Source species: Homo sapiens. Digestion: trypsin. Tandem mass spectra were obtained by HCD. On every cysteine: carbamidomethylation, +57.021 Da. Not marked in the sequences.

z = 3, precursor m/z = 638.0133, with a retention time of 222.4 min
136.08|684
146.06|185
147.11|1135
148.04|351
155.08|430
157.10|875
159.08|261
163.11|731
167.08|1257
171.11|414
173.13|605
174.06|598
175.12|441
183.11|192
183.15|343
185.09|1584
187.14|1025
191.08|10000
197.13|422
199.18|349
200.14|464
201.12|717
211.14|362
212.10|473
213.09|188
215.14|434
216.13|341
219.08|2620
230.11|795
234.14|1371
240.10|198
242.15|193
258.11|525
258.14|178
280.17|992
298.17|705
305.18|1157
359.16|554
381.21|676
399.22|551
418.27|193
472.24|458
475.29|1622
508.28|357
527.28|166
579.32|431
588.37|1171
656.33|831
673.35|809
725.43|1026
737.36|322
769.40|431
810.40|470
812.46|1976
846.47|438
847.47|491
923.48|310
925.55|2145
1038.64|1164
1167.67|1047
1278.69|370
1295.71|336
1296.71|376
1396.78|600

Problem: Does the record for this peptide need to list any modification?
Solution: Yes. To report: oxidation on M1.

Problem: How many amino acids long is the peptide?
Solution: It contains 18 residues.

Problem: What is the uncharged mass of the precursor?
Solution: 1911.018 Da; that is (m/z − 1.00728) times 3.

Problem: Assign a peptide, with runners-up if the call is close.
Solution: M[Oxidation]APSLTQEILSHLGLASK
Estimated confidence: 99%

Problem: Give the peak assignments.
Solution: y1 at 147.11; y2 at 234.14; y3 at 305.18; y4 at 418.27; y5 at 475.29; y6 at 588.37; y7 at 725.43; y8 at 812.46; y9 at 925.55; y10 at 1038.64; y11 at 1167.67; y12 at 1295.71; y13 at 1396.78; y16²⁺ at 847.47; b2 at 219.08; y2-H2O at 216.13; y4-NH3²⁺ at 201.12; y12-NH3 at 1278.69; b2-CH4SO at 155.08; b8-CH4SO at 810.40; b9-CH4SO at 923.48; a2 at 191.08; internal-PS-CO at 157.10; internal-AS at 159.08; internal-PS-H2O at 167.08; internal-LG at 171.11; internal-PS at 185.09; internal-LT-CO at 187.14; internal-LT-H2O at 197.13; internal-TQ-H2O at 212.10; internal-LT at 215.14; internal-TQ at 230.11; internal-QE-H2O at 240.10; internal-GLA at 242.15; internal-QE at 258.11; internal-PSL-H2O at 280.17; internal-PSL at 298.17; internal-TQE at 359.16; internal-PSLT at 399.22; internal-LTQE at 472.24; internal-PSLTQ at 527.28; internal-PSLTQE at 656.33; y12 iso1 at 1296.71

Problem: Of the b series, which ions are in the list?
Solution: b2.

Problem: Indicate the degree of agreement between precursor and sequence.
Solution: That is an error of +2.4 ppm, since the calculated m/z is 638.0118.

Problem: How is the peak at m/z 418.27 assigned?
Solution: m/z 418.27 is due to y4, that is, the last 4 residues (LASK), charge 1+.